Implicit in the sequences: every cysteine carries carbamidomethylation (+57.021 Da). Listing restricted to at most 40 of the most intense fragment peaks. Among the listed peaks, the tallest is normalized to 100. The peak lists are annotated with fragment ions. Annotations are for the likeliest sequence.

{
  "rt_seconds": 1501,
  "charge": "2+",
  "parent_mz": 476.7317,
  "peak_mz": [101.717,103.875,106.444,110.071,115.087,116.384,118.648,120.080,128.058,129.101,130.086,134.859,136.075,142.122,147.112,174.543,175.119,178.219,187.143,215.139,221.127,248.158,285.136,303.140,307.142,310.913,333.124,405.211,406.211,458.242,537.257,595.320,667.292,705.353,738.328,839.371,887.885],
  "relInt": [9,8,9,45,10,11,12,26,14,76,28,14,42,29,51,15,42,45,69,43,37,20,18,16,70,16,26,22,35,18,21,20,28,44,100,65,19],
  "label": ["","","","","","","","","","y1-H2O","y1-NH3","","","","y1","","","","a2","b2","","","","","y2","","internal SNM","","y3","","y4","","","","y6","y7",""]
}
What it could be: {"LTSNMVCK": "99%"}
Elemental formula: C38H69N11O13S2; Theoretical neutral mass: 951.4518 Da; Matched intensity: 50%; Bond coverage: 6 of 7; Protein match: Ubiquitin carboxyl-terminal hydrolase 30 (USP30, Q70CQ3); Residues: 228-235; Organism: Homo sapiens; Order not shown by the fragments: S3-N4

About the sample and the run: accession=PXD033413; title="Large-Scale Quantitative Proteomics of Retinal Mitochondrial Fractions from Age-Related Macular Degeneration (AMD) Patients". The sample was obtained from Homo sapiens. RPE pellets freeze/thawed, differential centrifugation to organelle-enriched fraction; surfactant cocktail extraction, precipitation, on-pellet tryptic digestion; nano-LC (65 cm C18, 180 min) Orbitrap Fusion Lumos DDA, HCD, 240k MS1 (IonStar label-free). Conditions of this sample: material: retinal pigment epithelium, organelle-enriched fraction; clinical group: early AMD (Minnesota Grading System stage 2). The enzyme used for digestion was trypsin. Measurements were performed with Orbitrap Fusion Lumos as the instrument.